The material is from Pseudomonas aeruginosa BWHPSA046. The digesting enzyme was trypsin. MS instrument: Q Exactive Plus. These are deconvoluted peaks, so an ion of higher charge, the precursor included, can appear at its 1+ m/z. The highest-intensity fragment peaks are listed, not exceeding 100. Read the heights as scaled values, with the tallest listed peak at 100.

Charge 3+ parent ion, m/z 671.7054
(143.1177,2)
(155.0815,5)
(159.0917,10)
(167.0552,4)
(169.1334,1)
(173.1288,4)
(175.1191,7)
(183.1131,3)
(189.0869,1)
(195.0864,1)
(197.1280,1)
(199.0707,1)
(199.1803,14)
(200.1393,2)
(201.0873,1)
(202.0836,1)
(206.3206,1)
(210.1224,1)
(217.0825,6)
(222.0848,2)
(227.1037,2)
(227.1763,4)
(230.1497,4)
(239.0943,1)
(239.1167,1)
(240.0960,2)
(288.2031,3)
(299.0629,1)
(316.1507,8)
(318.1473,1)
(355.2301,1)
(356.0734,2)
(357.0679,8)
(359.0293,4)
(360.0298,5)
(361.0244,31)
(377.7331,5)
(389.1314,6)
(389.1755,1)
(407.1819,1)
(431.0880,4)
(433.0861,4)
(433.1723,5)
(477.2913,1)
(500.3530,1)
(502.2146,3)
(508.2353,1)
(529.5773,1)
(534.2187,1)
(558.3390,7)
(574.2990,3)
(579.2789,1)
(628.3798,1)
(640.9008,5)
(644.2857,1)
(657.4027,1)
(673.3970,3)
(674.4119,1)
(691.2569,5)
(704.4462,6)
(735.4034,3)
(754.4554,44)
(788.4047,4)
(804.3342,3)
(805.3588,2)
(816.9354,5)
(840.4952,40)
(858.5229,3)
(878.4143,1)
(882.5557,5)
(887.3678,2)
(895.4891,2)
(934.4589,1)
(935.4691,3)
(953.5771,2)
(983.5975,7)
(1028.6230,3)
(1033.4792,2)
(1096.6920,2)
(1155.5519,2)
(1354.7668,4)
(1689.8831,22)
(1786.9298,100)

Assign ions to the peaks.
175.1191 -> y1, 288.2031 -> y2, 558.3390 -> y5, 657.4027 -> y6, 754.4554 -> y7, 377.7331 -> y7++, 882.5557 -> y8, 983.5975 -> y9, 1096.6920 -> y10, 1354.7668 -> y12, 735.4034 -> y13++, 816.9354 -> y14++, 1689.8831 -> y15, 1786.9298 -> y16, 227.1763 -> b2, 199.1803 -> a2, 155.0815 -> internal-PG, 169.1334 -> internal-PV-CO, 197.1280 -> internal-PV, 230.1497 -> internal-TK, 318.1473 -> internal-PGY, 433.1723 -> internal-PGYD, 691.2569 -> internal-PGYDEE

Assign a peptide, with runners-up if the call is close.
  ILPGYDEELTKPVAQALR - 99%

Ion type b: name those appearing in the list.
b2.

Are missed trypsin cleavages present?
No missed cleavages.

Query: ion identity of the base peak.
At m/z 1786.9298 the ion is y16, which denotes the last 16 residues (PGYDEELTKPVAQALR), charge 1+.

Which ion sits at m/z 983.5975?
You are looking at y9 at m/z 983.5975, which corresponds to the last 9 residues (TKPVAQALR), charge 1+.